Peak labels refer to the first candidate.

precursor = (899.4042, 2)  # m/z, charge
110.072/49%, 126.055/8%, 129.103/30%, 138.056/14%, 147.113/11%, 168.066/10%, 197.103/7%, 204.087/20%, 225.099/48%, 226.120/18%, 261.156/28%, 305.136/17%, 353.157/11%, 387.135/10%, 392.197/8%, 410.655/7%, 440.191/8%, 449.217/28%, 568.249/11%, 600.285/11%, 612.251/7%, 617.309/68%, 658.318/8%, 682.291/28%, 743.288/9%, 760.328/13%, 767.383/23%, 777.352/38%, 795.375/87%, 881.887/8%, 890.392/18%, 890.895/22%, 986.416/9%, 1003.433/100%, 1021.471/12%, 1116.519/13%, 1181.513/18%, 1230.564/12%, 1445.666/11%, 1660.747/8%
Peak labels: 147.113 (y1 +K), 261.156 (y2 +N), 392.197 (y3 +M), 449.217 (y4 +G), 1003.433 (y9), 1116.519 (y10 +L), 1230.564 (y11 +N), 1445.666 (y13 +SQ), 1660.747 (y15 +SQ), 225.099 (b2 +HS), 353.157 (b3 +Q), 440.191 (b4 +S), 568.249 (b5 +Q), 682.291 (b6 +N), 795.375 (b7 +L), 1021.471 (b9 +PE), 129.103 (y1-H2O), 986.416 (y9-NH3), 760.328 (b14-H2O^2), 197.103 (a2), 767.383 (a7), 890.895 (parent-NH3^2), 110.072 (imm(H))
Sequence: HSQSQNLPEC[+71.0371]PGGMNK
Chance of being right: 70%
Other contenders: -
Neutral mass: 1796.794 Da

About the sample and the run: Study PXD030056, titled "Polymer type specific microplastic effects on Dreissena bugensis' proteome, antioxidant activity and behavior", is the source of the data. Derived from Dreissena rostriformis bugensis. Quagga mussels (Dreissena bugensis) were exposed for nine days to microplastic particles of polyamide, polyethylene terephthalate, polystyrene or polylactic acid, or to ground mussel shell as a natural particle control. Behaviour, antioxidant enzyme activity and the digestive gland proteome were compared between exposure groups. The sample: material: digestive gland. The peptides result from digestion with trypsin. Run on Q Exactive HF-X.